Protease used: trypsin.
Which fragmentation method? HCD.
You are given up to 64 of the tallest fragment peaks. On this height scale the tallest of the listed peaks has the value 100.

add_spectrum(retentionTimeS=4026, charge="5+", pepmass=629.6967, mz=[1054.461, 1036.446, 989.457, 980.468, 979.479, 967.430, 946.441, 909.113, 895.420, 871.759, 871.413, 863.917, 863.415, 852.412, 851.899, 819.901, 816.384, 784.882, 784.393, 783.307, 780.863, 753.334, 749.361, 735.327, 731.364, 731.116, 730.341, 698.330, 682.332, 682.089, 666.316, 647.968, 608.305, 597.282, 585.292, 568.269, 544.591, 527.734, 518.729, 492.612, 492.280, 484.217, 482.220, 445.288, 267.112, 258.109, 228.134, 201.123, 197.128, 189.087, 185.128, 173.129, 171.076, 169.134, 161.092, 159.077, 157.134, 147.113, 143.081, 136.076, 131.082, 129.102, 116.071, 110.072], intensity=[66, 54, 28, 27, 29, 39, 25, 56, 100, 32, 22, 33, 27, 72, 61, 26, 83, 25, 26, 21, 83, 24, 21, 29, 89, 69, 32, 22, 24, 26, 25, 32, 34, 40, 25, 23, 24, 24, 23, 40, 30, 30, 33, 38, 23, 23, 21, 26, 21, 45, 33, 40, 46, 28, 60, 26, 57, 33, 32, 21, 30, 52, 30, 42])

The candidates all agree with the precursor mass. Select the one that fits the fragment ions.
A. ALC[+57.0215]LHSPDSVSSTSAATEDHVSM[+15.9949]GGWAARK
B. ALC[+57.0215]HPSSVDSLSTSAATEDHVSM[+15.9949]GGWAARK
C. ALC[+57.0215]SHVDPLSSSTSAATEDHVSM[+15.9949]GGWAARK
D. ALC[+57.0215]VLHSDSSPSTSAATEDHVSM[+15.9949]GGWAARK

It's B: ALC[+57.0215]HPSSVDSLSTSAATEDHVSM[+15.9949]GGWAARK.

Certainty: almost certain
Ion assignments: 110.072 = H immonium, 129.102 = y1-H2O, 131.082 = internal SA-CO, 143.081 = internal AA, 147.113 = y1, 157.134 = a2, 159.077 = internal SA, 161.092 = internal ST-CO, 171.076 = internal ST-H2O, 173.129 = internal SL-CO, 185.128 = b2, 189.087 = internal ST, 201.123 = internal SL, 445.288 = y4, 482.220 = b4, 484.217 = b9++, 518.729 = b10-H2O++, 527.734 = b10++, 544.591 = y15+++, 568.269 = y16+++, 597.282 = y17+++, 608.305 = y11++, 730.341 = y13++, 735.327 = b7-H2O, 753.334 = b7, 780.863 = y14++, 816.384 = y15++, 819.901 = y16-CH4SO++, 851.899 = y16++, 863.415 = y17-CH4SO++, 863.917 = y17-CH4SO++ iso1, 895.420 = y17++, 967.430 = b9, 979.479 = y9, 989.457 = y19++, 1036.446 = b10-H2O, 1054.461 = b10